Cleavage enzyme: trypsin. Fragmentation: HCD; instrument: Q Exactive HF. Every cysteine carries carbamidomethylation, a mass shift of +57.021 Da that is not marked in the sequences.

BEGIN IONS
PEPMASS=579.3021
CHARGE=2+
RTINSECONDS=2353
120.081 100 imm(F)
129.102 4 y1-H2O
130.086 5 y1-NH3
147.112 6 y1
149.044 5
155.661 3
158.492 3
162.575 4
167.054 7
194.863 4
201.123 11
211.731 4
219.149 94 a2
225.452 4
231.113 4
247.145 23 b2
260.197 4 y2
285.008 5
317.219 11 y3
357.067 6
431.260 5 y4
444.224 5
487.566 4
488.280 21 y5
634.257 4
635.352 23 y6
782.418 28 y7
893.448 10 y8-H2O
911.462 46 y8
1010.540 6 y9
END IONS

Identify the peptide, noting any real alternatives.
FVEFFGNGLK [high]

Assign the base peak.
The peak at m/z 120.081 is imm(F): the immonium ion of phenylalanine.